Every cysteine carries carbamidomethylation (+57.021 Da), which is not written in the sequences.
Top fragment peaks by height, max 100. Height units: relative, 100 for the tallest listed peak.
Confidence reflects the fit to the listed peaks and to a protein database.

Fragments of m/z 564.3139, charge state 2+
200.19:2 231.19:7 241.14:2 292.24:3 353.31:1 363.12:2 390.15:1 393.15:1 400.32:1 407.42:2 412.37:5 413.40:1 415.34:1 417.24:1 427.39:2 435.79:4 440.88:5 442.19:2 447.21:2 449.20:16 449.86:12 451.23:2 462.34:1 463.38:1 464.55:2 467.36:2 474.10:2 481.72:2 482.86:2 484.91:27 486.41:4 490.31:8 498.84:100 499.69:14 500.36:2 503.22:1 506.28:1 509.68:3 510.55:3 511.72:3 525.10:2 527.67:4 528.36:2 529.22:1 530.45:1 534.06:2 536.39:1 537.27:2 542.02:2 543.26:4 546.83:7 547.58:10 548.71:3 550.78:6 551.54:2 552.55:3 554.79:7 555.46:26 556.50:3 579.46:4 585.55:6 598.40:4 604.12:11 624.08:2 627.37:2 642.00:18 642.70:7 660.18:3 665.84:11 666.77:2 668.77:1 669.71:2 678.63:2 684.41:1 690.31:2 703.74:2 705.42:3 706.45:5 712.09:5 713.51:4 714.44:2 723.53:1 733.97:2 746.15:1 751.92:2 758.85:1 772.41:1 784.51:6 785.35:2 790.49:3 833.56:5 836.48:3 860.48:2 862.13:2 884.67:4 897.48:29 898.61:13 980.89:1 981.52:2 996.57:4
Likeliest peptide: YQGHVGAALVL (prob. 99%)
Formula: C52H82N14O14 | Calculated mass: 1126.6135 Da | Backbone bonds with an ion: 5 of 10 | Species: Acanthamoeba castellanii | Neutral mass: 1126.613 Da
Labelled peaks: y2 (231.19), b2 (292.24), b9++ (449.20), b10++ (498.84), parent-H2O++ (555.46), b7 (713.51), b7 isotope (714.44), b8 (784.51), b8 isotope (785.35), y9 (836.48), b9 (897.48), b9 isotope (898.61), b10 (996.57)

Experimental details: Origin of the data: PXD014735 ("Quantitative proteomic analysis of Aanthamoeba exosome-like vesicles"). The sample under study is from Acanthamoeba castellanii. EVs isolated from cell-free PYG culture medium by centrifugation and exosome isolation reagent; 10 µg protein reduced, alkylated, trypsin digested in solution, desalted; nanoLC-LTQ-Orbitrap, CID, label-free. Sample conditions: strain: ATCC 30010; material: extracellular vesicles from culture supernatant; medium: PYG medium (proteose peptone yeast extract glucose); extract: exosome-like vesicle protein, trypsin digest, desalted. Digest: trypsin. Recorded with CID fragmentation (instrument: LTQ Orbitrap). MS2 resolution: low (0.5 m/z tolerance).